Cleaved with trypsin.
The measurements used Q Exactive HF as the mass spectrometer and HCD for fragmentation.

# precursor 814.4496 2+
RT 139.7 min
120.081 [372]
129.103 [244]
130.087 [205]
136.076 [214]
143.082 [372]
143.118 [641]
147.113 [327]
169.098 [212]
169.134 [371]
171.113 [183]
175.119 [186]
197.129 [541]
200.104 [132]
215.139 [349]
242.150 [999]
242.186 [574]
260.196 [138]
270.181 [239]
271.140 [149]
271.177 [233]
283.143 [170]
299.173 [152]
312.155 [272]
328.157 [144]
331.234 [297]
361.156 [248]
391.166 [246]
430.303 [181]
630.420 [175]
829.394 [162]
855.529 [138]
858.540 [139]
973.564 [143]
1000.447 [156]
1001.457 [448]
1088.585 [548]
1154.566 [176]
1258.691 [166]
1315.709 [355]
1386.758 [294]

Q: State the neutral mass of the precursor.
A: 1626.885 Da, i.e. (m/z − 1.00728) × 2.

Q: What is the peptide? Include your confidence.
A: AAVAGGLN[+0.9840]DVESLVALK
Est. probability: 0.99

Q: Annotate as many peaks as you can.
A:
242.150  b3
242.186  y2-H2O
1088.585  y10
143.082  b2
1315.709  y13
147.113  y1
331.234  y3
1386.758  y14
129.103  y1-H2O
130.087  y1-NH3
430.303  y4
630.420  y6
1258.691  y12
299.173  int AVAG
973.564  y9
260.196  y2

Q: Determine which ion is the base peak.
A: m/z 242.150 is b3: the first 3 residues (AAV), charge 1+.

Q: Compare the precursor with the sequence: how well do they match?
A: The calculated m/z is 814.4487, so the error is +1.1 ppm.

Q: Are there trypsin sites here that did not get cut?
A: Zero.